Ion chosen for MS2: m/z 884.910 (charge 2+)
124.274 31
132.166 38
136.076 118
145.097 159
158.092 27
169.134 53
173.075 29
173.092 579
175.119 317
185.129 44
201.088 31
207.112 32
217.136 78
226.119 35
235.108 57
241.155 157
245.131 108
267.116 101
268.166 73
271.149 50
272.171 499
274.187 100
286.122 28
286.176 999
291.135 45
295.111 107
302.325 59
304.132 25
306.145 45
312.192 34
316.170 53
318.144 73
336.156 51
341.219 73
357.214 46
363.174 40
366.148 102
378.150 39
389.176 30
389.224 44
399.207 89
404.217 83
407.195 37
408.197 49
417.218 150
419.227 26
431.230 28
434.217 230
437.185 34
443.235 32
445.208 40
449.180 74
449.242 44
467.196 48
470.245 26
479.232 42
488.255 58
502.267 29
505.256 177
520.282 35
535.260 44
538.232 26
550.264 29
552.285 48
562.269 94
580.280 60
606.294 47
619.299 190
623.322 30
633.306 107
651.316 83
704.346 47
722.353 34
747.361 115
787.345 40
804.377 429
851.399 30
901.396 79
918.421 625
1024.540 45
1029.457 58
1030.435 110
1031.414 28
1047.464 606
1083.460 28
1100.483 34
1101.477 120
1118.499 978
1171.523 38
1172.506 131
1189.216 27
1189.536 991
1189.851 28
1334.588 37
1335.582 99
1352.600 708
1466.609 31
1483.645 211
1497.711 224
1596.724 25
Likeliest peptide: TALMYAAENGQNAC[Carbamidomethyl]VR
Probability: 0.99
Modified residues: carbamidomethylation on C14
Elemental formula: C72H117N23O25S2
Matched intensity: 79%
Bonds covered: 14 of 15
Protein match: non-specific serine/threonine protein kinase (QR46_3555, A0A132NQZ6)
Species: Giardia duodenalis
Assigned peaks: b3 (286.176); y11 (1189.536); y10 (1118.499); y12 (1352.600); y8 (918.421); y9 (1047.464); b2 (173.092); y7 (804.377); y1 (175.119); y3 (434.217); y13 (1483.645); y5 (619.299); y4 (505.256); a2 (145.097); b4 (417.218); y11-NH3 (1172.506); y10-NH3 (1101.477); Imm-Y (136.076); y6 (747.361); y9-NH3 (1030.435); internal-LM (245.131); b6-H2O (633.306); internal-MY (295.111); internal-MYA (366.148); internal-MY-CO (267.116); y2 (274.187); b5-H2O (562.269); b4-H2O (399.207); b6 (651.316); y8-NH3 (901.396); internal-LM-CO (217.136); b3-H2O (268.166); b5 (580.280); y9-H2O (1029.457); internal-YA (235.108); internal-ALM (316.170); internal-LMY (408.197); a5 (552.285); b7-H2O (704.346); internal-YAA (306.145); a4 (389.224); internal-AL (185.129); internal-ALMY (479.232); y7-NH3 (787.345); y11-H2O (1171.523); y12-H2O (1334.588); y10-H2O (1100.483); internal-MYAA (437.185); b7 (722.353); internal-YA-CO (207.112); y13-NH3 (1466.609); internal-AE (201.088); b8 (851.399); a6 (623.322); y1-NH3 (158.092); y14 (1596.724)

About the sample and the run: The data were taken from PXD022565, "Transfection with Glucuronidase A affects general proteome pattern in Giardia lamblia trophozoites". Organism: Giardia duodenalis assemblage B. Sample conditions: strain: WBC6; material: trophozoites; genotype: wild type (untransfected); medium: modified TYI-S-33. The protease used was trypsin. Setup: Q Exactive HF, HCD.